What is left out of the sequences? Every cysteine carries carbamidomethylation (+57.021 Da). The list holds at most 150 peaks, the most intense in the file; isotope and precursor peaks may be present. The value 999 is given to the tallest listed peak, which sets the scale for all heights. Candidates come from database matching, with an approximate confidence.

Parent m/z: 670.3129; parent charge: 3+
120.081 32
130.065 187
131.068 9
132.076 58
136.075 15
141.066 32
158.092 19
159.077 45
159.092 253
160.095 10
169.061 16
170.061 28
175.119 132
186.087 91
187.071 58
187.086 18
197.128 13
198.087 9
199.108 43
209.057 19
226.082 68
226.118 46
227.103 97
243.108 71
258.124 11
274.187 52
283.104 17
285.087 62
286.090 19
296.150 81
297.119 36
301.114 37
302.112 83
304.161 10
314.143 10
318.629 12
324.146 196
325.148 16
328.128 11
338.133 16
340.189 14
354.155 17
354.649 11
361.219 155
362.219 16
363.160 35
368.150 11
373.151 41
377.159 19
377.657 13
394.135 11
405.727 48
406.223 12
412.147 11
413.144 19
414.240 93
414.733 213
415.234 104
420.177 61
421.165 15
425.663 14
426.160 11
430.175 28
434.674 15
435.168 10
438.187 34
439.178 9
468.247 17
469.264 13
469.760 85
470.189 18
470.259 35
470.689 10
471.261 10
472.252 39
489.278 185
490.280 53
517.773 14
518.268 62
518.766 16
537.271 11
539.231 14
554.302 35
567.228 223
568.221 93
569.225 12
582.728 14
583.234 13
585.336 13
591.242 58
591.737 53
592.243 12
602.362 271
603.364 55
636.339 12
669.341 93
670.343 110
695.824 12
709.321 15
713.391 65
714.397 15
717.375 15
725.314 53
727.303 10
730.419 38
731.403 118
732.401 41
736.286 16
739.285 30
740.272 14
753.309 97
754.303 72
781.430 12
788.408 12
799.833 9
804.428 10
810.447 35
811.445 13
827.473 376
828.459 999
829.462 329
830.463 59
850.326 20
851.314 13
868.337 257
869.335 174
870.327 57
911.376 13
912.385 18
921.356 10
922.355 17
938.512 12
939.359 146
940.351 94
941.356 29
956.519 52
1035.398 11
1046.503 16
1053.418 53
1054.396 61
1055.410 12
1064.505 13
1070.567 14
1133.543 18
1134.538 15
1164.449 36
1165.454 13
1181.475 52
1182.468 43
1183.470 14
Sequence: HWNEWDANQPQ(+0.98)LQSVR 0.98
Calculated mass: 2007.9187 Da
Matched intensity: 69%
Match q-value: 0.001
Source protein: Beta-crystallin B3 (CRYBB3, P19141)
Protein positions: 180-195
Precursor neutral mass: 2007.917 Da
Peaks accounted for: 158.092 -> y1-NH3, 159.077 -> int(DA-CO), 159.092 -> Imm-W, 160.095 -> Imm-W M+1, 175.119 -> y1, 186.087 -> int(AN), 187.071 -> int(DA), 199.108 -> int(PQ(+0.98)-CO), 226.118 -> int(QP), 227.103 -> int(PQ(+0.98)), 243.108 -> int(NQ), 274.187 -> y2, 296.150 -> a2, 301.114 -> int(DAN), 302.112 -> int(WD), 324.146 -> b2, 325.148 -> b2 M+1, 340.189 -> int(PQ(+0.98)L), 361.219 -> y3, 362.219 -> y3 M+1, 368.150 -> b5-H2O++, 373.151 -> int(WDA), 377.159 -> b5++, 377.657 -> b5++ M+1, 405.727 -> y7-H2O++, 406.223 -> y7-NH3++, 414.733 -> y7++, 415.234 -> y7++ M+1, 420.177 -> b3-H2O, 421.165 -> b3-NH3, 425.663 -> b6-H2O++, 430.175 -> int(WNE), 434.674 -> b6++, 438.187 -> b3, 468.247 -> int(QPQ(+0.98)L), 469.760 -> y8-H2O++, 470.189 -> b7++, 470.259 -> y8-H2O++ M+1, 470.689 -> b7++ M+1, 472.252 -> y4-NH3, 489.278 -> y4, 490.280 -> y4 M+1, 567.228 -> b4, 582.728 -> b9-NH3++, 583.234 -> b9-NH3++ M+1, 585.336 -> y5-NH3, 591.242 -> b9++, 602.362 -> y5, 603.364 -> y5 M+1, 713.391 -> y6-H2O, 714.397 -> y6-H2O M+1, 725.314 -> a5, 731.403 -> y6, 732.401 -> y6 M+1, 736.286 -> b5-NH3, 753.309 -> b5, 810.447 -> y7-H2O, 811.445 -> y7-H2O M+1, 828.459 -> y7, 829.462 -> y7 M+1, 830.463 -> y7 M+2, 850.326 -> b6-H2O, 851.314 -> b6-NH3, 868.337 -> b6, 869.335 -> b6 M+1, 921.356 -> b7-H2O, 922.355 -> b7-NH3, 938.512 -> y8-H2O, 956.519 -> y8, 1035.398 -> b8-H2O, 1053.418 -> b8, 1070.567 -> y9, 1164.449 -> b9-NH3, 1165.454 -> b9-NH3 M+1, 1181.475 -> b9, 1182.468 -> b9 M+1, 1183.470 -> b9 M+2

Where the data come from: Sample from Bos taurus. Conditions of this sample: material: lens cortex (laser capture microdissected). Peptides were generated by digestion with trypsin. MS/MS on Q Exactive Plus, fragmentation by HCD.